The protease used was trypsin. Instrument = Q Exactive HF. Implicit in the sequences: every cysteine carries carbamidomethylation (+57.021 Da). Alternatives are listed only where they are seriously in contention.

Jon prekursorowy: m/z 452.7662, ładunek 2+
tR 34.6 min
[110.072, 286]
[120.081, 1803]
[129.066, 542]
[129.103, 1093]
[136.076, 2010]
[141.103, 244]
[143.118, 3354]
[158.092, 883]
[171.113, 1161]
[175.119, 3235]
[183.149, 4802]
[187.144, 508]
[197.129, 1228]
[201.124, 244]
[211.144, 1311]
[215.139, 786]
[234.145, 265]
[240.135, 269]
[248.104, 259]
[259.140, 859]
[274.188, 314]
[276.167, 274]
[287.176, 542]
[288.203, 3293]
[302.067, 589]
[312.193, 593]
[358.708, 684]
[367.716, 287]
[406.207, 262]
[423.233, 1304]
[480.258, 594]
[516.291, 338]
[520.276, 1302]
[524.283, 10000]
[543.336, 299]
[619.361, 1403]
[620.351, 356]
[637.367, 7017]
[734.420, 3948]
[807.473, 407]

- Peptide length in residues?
  It contains 8 residues.

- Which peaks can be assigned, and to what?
  y4 at 524.283; y5 at 637.367; PL-28 internal at 183.149; y6 at 734.420; a2 at 143.118; y1 at 175.119; imm(F) at 120.081; y5-18 at 619.361; PL internal at 211.144; y3 at 423.233; LT-18 internal at 197.129; b2 at 171.113; y1-17 at 158.092; y2-17 at 259.140; LT internal at 215.139; y6-18^2 at 358.708; PLT internal at 312.193; LT-28 internal at 187.144; y6^2 at 367.716; y2 at 276.167; y3-17 at 406.207

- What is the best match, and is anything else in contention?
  {"VAPLTFTR": "confident, 99%"}

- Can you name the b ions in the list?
  b2.